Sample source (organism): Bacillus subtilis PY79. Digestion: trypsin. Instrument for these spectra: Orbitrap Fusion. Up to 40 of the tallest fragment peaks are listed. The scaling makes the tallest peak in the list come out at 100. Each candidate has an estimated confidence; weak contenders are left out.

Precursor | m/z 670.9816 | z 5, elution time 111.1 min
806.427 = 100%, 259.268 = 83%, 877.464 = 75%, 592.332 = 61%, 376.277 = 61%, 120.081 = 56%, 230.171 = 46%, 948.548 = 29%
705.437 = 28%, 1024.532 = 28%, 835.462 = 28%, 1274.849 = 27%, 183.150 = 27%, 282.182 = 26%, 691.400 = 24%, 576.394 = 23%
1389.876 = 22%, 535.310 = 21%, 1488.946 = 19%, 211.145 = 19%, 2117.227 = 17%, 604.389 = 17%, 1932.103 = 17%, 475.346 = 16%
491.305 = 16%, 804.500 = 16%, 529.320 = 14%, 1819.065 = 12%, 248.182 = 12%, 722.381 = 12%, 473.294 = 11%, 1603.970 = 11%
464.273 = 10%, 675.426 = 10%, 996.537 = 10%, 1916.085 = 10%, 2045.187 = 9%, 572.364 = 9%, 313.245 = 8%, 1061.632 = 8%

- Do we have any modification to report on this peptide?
  Yes. To report: a TMT 6/10/11-plex tag on the N-terminus, a TMT 6/10/11-plex tag on K19 and a TMT 6/10/11-plex tag on K25.

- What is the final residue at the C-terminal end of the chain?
  Lysine, i.e. K.

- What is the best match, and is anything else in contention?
  (+229.16)-SFAGVDAFPIALNTNDVDK(+229.16)IVETVK(+229.16), probability 0.99

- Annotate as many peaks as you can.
  806.427 -> b6, 877.464 -> b7, 592.332 -> b4, 376.277 -> y1, 120.081 -> imm. F, 230.171 -> whole tag, 705.437 -> y4, 1024.532 -> b8, 1274.849 -> y7, 183.150 -> internal PI-28, 282.182 -> internal PIA, 691.400 -> b5, 576.394 -> y3, 1389.876 -> y8, 535.310 -> b3, 1488.946 -> y9, 211.145 -> internal PI, 2117.227 -> y15, 475.346 -> y2, 804.500 -> y5, 1819.065 -> y12, 473.294 -> internal DK(+229.16), 1603.970 -> y10, 464.273 -> b2, 996.537 -> a8, 1916.085 -> y13-17, 572.364 -> internal VDK(+229.16)
Probably mixed in: (+229.16)-IM(+15.99)TMLLIM(+15.99)EALDK(+229.16) (3+, m/z 671.38): 491.305 -> y2, 604.389 -> y3, 675.426 -> y4, 722.381 -> b4, 835.462 -> b5, 948.548 -> b6, 1061.632 -> b7